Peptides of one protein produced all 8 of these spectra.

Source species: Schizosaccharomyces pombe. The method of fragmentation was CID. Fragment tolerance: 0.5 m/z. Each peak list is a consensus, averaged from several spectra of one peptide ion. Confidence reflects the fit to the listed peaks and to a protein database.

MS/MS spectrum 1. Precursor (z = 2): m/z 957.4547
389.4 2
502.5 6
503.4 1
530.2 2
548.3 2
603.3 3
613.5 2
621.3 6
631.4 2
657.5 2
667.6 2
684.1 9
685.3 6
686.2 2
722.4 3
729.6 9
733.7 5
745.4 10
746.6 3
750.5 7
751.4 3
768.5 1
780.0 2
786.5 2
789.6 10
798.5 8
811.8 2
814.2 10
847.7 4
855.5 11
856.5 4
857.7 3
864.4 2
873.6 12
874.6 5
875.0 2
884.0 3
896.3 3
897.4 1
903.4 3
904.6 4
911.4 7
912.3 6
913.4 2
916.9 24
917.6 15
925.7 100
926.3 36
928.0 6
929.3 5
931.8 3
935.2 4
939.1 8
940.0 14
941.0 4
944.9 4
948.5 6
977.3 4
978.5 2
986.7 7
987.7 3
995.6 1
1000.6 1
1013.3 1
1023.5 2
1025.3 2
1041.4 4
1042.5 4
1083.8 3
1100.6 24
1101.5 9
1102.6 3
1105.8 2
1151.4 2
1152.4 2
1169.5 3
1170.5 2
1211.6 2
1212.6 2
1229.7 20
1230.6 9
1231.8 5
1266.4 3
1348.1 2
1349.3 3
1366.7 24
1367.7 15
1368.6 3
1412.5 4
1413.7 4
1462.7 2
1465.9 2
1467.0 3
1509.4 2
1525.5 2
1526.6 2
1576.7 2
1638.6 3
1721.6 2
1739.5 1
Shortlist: {"M[+15.9949]GDEVHENIQNELLTR": "99%"}
Peak annotations: y3 at 389.4, y4 at 502.5, y5 at 631.4, y6 at 745.4, y7 at 873.6, y8 at 986.7, y9 at 1100.6, y10 at 1229.7, y11 at 1366.7, y11 2+ at 684.1, y12 at 1465.9, y15 2+ at 884.0, b5 at 548.3, b7 at 814.2, b9 at 1041.4, b10 at 1169.5, b12 at 1412.5, b13 at 1525.5, b14 at 1638.6, y5-H2O at 613.5, y10-NH3 at 1212.6, b8-NH3 at 911.4, b9-H2O at 1023.5, b10-NH3 at 1152.4, b11-NH3 at 1266.4, y7-H2O or y14 2+ at 855.5, prec-H2O 2+ at 948.5, y4 isotope at 503.4, y6 isotope at 746.6, y7 isotope at 874.6, y8 isotope at 987.7, y9 isotope at 1101.5, b10 isotope at 1170.5, y10 isotope at 1230.6, y11 isotope at 1367.7, b12 isotope at 1413.7, b13 isotope at 1526.6

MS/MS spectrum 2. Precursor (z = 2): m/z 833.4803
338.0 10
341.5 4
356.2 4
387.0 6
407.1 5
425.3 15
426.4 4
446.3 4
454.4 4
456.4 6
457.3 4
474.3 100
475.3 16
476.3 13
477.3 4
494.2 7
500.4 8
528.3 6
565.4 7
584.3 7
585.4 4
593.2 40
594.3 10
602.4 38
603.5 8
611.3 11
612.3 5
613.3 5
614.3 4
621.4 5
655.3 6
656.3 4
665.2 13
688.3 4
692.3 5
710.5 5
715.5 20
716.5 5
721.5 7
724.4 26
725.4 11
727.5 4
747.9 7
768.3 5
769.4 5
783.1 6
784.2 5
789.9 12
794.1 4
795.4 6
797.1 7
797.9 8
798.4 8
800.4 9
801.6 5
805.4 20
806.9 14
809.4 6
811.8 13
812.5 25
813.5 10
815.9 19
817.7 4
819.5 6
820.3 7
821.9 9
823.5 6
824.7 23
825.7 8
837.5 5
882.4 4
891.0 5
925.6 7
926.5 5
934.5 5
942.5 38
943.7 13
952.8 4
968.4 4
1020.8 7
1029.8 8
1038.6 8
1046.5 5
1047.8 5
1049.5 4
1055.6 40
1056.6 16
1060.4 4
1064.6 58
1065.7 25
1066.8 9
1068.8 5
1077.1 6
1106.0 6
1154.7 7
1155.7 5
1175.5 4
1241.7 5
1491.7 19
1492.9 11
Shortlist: {"Q[-17.0265]IISSVLLNLKPSDR": "99%"}
Peak annotations: y4 at 474.3, y5 at 602.4, y6 at 715.5, y8 at 942.5, y9 at 1055.6, y10 at 1154.7, y11 at 1241.7, y12 2+ at 665.2, b3 at 338.0, b4 at 425.3, b6 at 611.3, b7 at 724.4, b8 at 837.5, b10 at 1064.6, b14 at 1491.7, y5-H2O at 584.3, y7-NH3 at 812.5, y9-NH3 at 1038.6, b5-H2O at 494.2, b6-H2O at 593.2, b8-H2O at 819.5, b9-NH3 at 934.5, prec-H2O 2+ at 824.7, b4 isotope at 426.4, y4 isotope at 475.3, y5 isotope at 603.5, b6 isotope at 612.3, y6 isotope at 716.5, b7 isotope at 725.4, y7-NH3 isotope at 813.5, y9 isotope at 1056.6, b10 isotope at 1065.7, y10 isotope at 1155.7

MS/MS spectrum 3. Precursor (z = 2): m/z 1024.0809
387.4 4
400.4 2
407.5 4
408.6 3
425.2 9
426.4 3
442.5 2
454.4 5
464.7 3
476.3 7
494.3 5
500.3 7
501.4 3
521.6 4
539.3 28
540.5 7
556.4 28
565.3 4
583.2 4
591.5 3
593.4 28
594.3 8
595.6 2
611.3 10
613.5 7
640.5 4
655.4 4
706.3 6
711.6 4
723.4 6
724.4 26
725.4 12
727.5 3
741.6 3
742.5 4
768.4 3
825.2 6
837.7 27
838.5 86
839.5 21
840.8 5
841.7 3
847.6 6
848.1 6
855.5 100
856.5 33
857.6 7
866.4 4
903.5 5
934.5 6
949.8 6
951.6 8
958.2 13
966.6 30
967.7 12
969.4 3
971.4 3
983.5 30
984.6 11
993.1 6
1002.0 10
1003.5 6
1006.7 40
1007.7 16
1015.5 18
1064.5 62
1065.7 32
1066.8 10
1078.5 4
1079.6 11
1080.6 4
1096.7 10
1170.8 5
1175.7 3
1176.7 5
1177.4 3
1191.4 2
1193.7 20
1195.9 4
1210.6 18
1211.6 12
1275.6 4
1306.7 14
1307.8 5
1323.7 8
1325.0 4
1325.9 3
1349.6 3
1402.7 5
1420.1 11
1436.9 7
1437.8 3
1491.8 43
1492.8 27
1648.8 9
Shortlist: {"Q[-17.0265]IISSVLLNLKPSDRPGLN": "99%"}
Peak annotations: y4 at 400.4, y5 at 556.4, y8 at 855.5, y9 at 983.5, y10 at 1096.7, y11 at 1210.6, y12 at 1323.7, y13 at 1436.9, b4 at 425.2, b6 at 611.3, b7 at 724.4, b8 at 837.7, b9 at 951.6, b10 at 1064.5, b14 at 1491.8, b18 2+ at 958.2, y5-NH3 at 539.3, y9-NH3 at 966.6, y10-H2O at 1078.5, y10-NH3 at 1079.6, y11-NH3 at 1193.7, y12-NH3 at 1306.7, b5-H2O at 494.3, b6-H2O at 593.4, b7-H2O at 706.3, b9-NH3 at 934.5, b11-NH3 at 1175.7, a6 at 583.2, b4 isotope at 426.4, b7 isotope at 725.4, y8 isotope at 856.5, y9-NH3 isotope at 967.7, y9 isotope at 984.6, b10 isotope at 1065.7, y10-NH3 isotope at 1080.6, y11 isotope at 1211.6, y12-NH3 isotope at 1307.8, y13 isotope at 1437.8, b14 isotope at 1492.8

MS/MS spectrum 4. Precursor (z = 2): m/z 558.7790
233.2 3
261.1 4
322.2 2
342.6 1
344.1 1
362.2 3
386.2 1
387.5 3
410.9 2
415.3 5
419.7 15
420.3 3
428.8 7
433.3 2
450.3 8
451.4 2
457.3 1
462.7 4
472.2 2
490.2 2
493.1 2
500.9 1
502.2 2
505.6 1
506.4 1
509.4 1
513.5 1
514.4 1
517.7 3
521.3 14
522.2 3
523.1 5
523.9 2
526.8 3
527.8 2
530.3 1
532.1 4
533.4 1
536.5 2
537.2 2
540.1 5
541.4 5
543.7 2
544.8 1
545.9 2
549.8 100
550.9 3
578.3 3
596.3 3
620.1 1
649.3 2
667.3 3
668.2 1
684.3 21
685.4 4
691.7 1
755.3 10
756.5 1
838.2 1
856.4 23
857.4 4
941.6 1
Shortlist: {"LFTAYAQM[+15.9949]R": "99%"}
Peak annotations: y3 at 450.3, y4 at 521.3, y5 at 684.3, y6 at 755.3, y7 at 856.4, y7 2+ at 428.8, b3 at 362.2, b5 at 596.3, y7-H2O 2+ at 419.7, b4-H2O at 415.3, b5-H2O at 578.3, b6-H2O at 649.3, a2 at 233.2, prec-H2O 2+ at 549.8, y3 isotope at 451.4, y4 isotope at 522.2, y5 isotope at 685.4, y7 isotope at 857.4

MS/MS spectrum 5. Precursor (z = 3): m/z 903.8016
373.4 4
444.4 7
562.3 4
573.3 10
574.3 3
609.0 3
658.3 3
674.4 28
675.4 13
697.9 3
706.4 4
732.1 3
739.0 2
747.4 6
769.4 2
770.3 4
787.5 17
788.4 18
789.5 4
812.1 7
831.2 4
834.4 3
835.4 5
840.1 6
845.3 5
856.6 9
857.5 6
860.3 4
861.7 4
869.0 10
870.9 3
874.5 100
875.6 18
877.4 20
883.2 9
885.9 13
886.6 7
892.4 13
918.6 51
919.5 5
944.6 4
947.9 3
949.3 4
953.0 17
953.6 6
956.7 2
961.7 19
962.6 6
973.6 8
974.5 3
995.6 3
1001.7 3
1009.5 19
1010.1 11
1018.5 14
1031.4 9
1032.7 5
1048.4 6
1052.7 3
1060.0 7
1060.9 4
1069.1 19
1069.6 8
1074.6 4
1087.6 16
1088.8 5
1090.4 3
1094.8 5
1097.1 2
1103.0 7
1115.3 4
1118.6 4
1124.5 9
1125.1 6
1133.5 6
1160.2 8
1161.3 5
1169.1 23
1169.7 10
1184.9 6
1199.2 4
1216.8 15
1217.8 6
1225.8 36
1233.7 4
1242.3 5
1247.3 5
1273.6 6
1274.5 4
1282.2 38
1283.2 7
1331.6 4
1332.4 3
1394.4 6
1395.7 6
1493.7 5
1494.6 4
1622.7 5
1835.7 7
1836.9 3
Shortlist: {"LLDYGLLNESEM[+15.9949]VENVSLTEAIIK": "99%"}
Peak annotations: y3 at 373.4, y4 at 444.4, y5 at 573.3, y6 at 674.4, y7 at 787.5, y8 at 874.5, y9 at 973.6, y10 at 1087.6, y13 2+ at 732.1, y15 2+ at 840.1, y17 2+ at 961.7, y19 2+ at 1074.6, y20 2+ at 1103.0, y22 2+ at 1242.3, b5 at 562.3, b7 at 788.4, b9 at 1031.4, b10 at 1118.6, b12 2+ at 697.9, b13 at 1493.7, b13 2+ at 747.4, b14 at 1622.7, b15 2+ at 869.0, b16 2+ at 918.6, b19 2+ at 1069.1, b20 2+ at 1133.5, b21 2+ at 1169.1, b22 2+ at 1225.8, b23 2+ at 1282.2, b19-H2O 2+ at 1060.0, b20-H2O 2+ at 1124.5, b21-H2O 2+ at 1160.2, b18 2+ or y18 2+ at 1018.5, y11 or b22-H2O 2+ at 1216.8, y5 isotope at 574.3, b7 isotope at 789.5, y8 isotope at 875.6, y9 isotope at 974.5, b13 isotope at 1494.6

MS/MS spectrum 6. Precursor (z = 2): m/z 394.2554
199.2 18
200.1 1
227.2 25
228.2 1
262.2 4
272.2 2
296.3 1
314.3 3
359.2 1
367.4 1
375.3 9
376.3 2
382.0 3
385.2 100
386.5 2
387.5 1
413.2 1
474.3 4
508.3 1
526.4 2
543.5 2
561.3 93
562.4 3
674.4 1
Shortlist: {"LLSVLSR": "99%"}
Peak annotations: y2 at 262.2, y3 at 375.3, y4 at 474.3, y5 at 561.3, b2 at 227.2, b3 at 314.3, b5 at 526.4, y5-H2O 2+ at 272.2, a2 at 199.2, prec-H2O 2+ at 385.2, y3 isotope at 376.3, y5 isotope at 562.4

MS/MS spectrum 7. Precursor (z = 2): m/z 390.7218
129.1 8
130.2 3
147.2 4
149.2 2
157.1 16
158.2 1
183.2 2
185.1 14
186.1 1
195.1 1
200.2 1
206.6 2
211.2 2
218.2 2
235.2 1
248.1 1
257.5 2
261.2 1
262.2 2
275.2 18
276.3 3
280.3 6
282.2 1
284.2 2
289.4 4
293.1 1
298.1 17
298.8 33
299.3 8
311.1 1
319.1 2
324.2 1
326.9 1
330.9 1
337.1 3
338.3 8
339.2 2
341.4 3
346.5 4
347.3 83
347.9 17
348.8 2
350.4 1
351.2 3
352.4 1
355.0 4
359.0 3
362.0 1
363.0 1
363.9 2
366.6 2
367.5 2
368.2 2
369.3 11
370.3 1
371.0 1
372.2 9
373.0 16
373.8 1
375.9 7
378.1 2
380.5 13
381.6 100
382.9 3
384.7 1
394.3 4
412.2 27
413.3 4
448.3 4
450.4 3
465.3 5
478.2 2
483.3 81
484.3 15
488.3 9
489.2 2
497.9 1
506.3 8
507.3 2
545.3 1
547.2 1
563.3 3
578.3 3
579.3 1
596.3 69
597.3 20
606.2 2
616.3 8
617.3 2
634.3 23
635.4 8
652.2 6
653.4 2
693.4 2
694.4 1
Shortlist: {"SPIAHGAK": "99%"}
Peak annotations: y1 at 147.2, y2 at 218.2, y3 at 275.2, y4 at 412.2, y5 at 483.3, y6 at 596.3, y6 2+ at 298.8, y7 at 693.4, y7 2+ at 347.3, b2 at 185.1, b3 at 298.1, b4 at 369.3, b5 at 506.3, b6 at 563.3, b7 at 634.3, y1-H2O at 129.1, y5-H2O at 465.3, y6-H2O at 578.3, b4-H2O at 351.2, b5-H2O at 488.3, b7-H2O at 616.3, a2 at 157.1, prec-H2O 2+ at 381.6, b4 isotope at 370.3, y4 isotope at 413.3, y5 isotope at 484.3, b5-H2O isotope at 489.2, b5 isotope at 507.3, y6 isotope at 597.3, b7-H2O isotope at 617.3, b7 isotope at 635.4, y7 isotope at 694.4

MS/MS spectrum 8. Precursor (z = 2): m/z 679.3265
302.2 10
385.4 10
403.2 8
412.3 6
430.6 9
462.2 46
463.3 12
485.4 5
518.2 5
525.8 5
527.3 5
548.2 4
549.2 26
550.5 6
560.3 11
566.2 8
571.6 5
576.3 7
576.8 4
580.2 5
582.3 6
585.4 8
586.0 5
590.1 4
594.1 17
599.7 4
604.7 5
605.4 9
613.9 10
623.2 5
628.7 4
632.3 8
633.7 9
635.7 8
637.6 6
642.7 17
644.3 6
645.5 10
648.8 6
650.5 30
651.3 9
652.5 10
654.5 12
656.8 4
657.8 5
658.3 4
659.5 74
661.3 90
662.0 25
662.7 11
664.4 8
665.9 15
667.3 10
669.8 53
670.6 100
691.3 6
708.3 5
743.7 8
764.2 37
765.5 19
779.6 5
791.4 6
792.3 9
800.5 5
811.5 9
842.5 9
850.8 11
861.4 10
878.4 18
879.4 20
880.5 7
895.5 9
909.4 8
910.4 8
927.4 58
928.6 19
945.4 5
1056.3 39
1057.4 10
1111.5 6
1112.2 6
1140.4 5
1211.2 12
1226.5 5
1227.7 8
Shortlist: {"MGIEYNTSPFAK": "99%"}
Peak annotations: y4 at 462.2, y5 at 549.2, y7 at 764.2, y8 at 927.4, y9 at 1056.3, y10 2+ at 585.4, y11 at 1226.5, y11 2+ at 613.9, b3 at 302.2, b5 at 594.1, b6 at 708.3, b10 at 1140.4, y6-H2O at 632.3, y8-H2O at 909.4, y8-NH3 at 910.4, b6-NH3 at 691.3, b7-NH3 at 792.3, b8-H2O at 878.4, a4 at 403.2, a5 at 566.2, prec-H2O 2+ at 670.6, y4 isotope at 463.3, y8 isotope at 928.6, y9 isotope at 1057.4

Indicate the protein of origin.
DNA-directed RNA polymerase I subunit rpa1 (rpa1, P15398).